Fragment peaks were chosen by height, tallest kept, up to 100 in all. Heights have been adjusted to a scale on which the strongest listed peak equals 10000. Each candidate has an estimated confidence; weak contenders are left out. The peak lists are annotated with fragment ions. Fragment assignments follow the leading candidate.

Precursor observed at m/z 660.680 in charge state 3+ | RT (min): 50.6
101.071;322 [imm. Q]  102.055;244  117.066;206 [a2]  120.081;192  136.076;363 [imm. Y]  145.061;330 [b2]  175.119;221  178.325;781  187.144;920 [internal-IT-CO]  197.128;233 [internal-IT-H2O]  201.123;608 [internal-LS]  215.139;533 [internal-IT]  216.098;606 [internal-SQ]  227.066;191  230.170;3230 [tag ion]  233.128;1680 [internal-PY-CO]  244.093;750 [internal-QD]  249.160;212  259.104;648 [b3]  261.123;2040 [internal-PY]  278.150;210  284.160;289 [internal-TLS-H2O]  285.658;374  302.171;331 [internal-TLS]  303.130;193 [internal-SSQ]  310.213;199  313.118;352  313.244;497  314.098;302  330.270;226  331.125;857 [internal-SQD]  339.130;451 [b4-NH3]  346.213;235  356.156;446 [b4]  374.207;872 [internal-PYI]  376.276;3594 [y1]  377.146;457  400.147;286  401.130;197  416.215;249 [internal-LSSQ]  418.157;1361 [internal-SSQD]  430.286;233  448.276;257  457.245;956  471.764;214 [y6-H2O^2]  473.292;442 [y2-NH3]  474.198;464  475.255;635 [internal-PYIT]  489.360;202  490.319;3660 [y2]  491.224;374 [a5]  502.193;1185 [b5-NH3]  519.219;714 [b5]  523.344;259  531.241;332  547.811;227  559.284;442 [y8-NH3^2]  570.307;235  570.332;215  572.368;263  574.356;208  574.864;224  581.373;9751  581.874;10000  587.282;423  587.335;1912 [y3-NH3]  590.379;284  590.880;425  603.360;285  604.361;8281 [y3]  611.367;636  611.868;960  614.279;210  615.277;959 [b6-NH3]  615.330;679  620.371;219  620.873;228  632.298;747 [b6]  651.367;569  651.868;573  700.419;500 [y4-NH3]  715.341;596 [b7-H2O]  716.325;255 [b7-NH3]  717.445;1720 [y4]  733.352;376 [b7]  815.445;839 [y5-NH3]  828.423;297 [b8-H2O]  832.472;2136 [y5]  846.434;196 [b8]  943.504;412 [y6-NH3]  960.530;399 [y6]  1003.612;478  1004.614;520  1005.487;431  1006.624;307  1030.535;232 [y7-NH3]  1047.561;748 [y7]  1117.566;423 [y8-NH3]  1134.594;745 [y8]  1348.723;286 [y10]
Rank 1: SGNPYITLSSQDINNK(+229.16) (prob. 0.99)
Modifications: a TMT 6/10/11-plex tag on K16
Elemental formula: C82[13C]4H139N22[15N]O30
Share of listed intensity explained: 58%
Source protein: Alpha-actinin-3 (Actn3, O88990)
Position in protein: 601-616
Taxon: Mus musculus

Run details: organism=Mus musculus. Conditions of this sample: strain: C57BL/6J; material: quadriceps muscle; extract: TiO2 phosphopeptide enrichment (acetyl-lysine flow-through); sex: male; mixed groups: young, aged, aged + Corylin, pooled reference. Protein digestion was performed with trypsin. Instrument of acquisition: Orbitrap Fusion Lumos.